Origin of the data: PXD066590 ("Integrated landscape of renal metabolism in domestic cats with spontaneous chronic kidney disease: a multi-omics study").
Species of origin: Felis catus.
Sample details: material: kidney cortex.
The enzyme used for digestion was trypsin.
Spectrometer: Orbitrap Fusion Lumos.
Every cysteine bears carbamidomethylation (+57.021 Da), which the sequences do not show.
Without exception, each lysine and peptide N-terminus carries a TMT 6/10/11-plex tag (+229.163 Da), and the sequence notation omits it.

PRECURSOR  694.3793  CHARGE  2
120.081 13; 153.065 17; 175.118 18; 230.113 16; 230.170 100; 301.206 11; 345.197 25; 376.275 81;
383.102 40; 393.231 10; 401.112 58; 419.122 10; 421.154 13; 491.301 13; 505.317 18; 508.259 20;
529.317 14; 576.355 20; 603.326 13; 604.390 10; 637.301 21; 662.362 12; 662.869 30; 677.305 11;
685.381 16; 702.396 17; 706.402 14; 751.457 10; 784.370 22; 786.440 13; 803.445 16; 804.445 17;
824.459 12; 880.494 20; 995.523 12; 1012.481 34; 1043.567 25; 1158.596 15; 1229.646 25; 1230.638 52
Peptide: YDEFIDK, confident, 99%
Formula: C59[13C]8H100N10[15N]2O19
Monoisotopic mass: 1386.7437 Da
Mass error: +0.3 ppm
Intensity explained: 40%
Cleavages seen: 6 of 6
Source protein: Calmodulin like 4 (CALML4, A0ABI8AD92)
Organism: Felis catus
Residues whose order the peaks leave open: none
Identified fragments: 230.170 intact tag, 376.275 y1, 1012.481 b6, 784.370 b4, 637.301 b3, 508.259 b2, 880.494 y5, 491.301 y2, 120.081 imm. F, 995.523 y6, 751.457 y4, 604.390 y3, 393.231 b1